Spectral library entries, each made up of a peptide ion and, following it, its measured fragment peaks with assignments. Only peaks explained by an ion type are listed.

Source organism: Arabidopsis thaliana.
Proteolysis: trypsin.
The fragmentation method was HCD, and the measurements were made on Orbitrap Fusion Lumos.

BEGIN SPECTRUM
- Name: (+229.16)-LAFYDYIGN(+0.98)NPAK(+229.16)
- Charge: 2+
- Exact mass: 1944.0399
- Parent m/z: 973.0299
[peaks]
peak 1603.804 I=83 (y12 13C)
peak 1602.799 I=49 (y12)
peak 1569.785 I=25 (b12)
peak 1532.769 I=32 (y11 13C)
peak 1531.755 I=28 (y11)
peak 1401.689 I=132 (b10)
peak 1384.689 I=91 (y10)
peak 1288.650 I=234 (b9 13C)
peak 1287.646 I=232 (b9)
peak 1221.633 I=89 (y9)
peak 1172.614 I=37 (b8)
peak 1115.598 I=159 (b7)
peak 1106.605 I=210 (y8)
peak 1087.601 I=48 (a7)
peak 1002.514 I=354 (b6)
peak 964.524 I=53 (parent-17^2)
peak 964.023 I=28 (parent-18^2)
peak 943.543 I=156 (y7)
peak 839.453 I=908 (b5)
peak 830.458 I=412 (y6)
peak 773.437 I=81 (y5)
peak 724.425 I=156 (b4)
peak 696.431 I=65 (a4)
peak 658.410 I=688 (y4)
peak 641.386 I=71 (y4-17)
peak 561.361 I=371 (b3)
peak 544.367 I=742 (y3)
peak 533.366 I=160 (a3)
peak 526.355 I=20 (y3-18)
peak 497.204 I=25 (internal AFYD)
peak 447.314 I=53 (y2)
peak 442.164 I=29 (internal YDY)
peak 426.168 I=23 (internal FYD)
peak 414.292 I=519 (b2)
peak 386.297 I=122 (a2)
peak 376.277 I=590 (y1)
peak 343.255 I=505 (b1)
peak 315.260 I=281 (a1)
peak 279.098 I=31 (internal YD)
peak 230.170 I=999 (tag ion)
peak 169.097 I=34 (internal PA)
peak 136.076 I=71 (immonium Y)
peak 120.081 I=37 (immonium F)
END SPECTRUM
Chance of being right: 0.99